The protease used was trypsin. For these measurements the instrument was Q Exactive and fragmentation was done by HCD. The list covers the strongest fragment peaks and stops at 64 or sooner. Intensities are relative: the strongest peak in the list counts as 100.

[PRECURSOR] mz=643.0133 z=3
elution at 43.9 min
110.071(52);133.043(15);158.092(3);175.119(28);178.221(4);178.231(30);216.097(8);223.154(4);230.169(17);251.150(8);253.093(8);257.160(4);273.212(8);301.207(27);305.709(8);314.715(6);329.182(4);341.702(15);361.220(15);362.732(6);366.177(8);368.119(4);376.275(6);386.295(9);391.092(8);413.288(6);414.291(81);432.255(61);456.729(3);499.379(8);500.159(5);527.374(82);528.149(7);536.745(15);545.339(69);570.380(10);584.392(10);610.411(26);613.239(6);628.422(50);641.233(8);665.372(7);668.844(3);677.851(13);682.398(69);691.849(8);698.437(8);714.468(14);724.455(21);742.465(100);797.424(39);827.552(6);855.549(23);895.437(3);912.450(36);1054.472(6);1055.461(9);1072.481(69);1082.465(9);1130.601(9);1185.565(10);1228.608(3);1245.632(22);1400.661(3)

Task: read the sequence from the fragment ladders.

The uncharged mass of the precursor at m/z 643.0133 (3+) is 1926.018 Da.

y ladder (C-terminus first), start = water + proton (19.018):
y1 175.119: +156.101 = R
y3 361.220: +186.101 = a gap (could be S + V, in either order)
y4 432.255: +71.035 = A
y5 545.339: +113.084 = L/I
y6 682.398: +137.059 = H
y7 797.424: +115.026 = D
y8 912.450: +115.026 = D
y9 1072.481: +160.031 = C(+57.02)
y10 1185.565: +113.084 = L/I
y12 1400.661: +215.096 = a gap (could be N + T, or Q + S, in either order)
From: last y ion; to: whole peptide (MH+); difference: 526.36 = a gap, left open

The b ions, taken from the N-terminus, build up from a proton (1.007):
b1 301.207: +300.200 = A with the terminal +229.16
b2 414.291: +113.084 = L/I
b3 527.374: +113.083 = L/I
b4 628.422: +101.048 = T
b5 742.465: +114.043 = N
b6 855.549: +113.084 = L/I
b8 1130.601: +275.052 = a gap (could be C(+57.02) + D, in either order)
b9 1245.632: +115.031 = D

These singly charged ions give only part of the sequence: (tmt)-ALLTNLC(cam)DDHLA(186.101 Da)R. Leu and Ile weigh the same, so both are written L.

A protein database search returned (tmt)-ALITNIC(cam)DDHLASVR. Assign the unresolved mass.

SV accounts for the 186.101 gap (calc. 186.100).
Its calculated mass is 1926.020 Da, and the precursor gives 1926.018.

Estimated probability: 0.99
Fragment matches: 742.465 = b5, 527.374 = b3, 414.291 = b2, 682.398 = y6, 1072.481 = y9, 545.339 = y5, 432.255 = y4, 110.071 = imm(H), 628.422 = b4, 797.424 = y7, 912.450 = y8, 175.119 = y1, 301.207 = b1, 610.411 = b4-18, 855.549 = b6, 1245.632 = b9, 724.455 = b5-18, 230.169 = intact tag, 361.220 = y3, 341.702 = y6^2, 133.043 = imm(C(cam)), 536.745 = y9^2, 714.468 = a5, 1185.565 = y10, 386.295 = a2, 1130.601 = b8, 1055.461 = y9-17, 499.379 = a3, 391.092 = int(C(cam)DD), 273.212 = a1, 253.093 = int(DH), 216.097 = int(TN), 691.849 = b10^2, 366.177 = int(DHL), 251.150 = int(HL), 528.149 = int(C(cam)DDH), 665.372 = y6-17, 827.552 = a6, 1054.472 = y9-18, 368.119 = int(DDH), 223.154 = int(HL-28), 257.160 = y2-17, 329.182 = int(ITN), 1400.661 = y12, 1228.608 = b9-17, 456.729 = y8^2, 158.092 = y1-17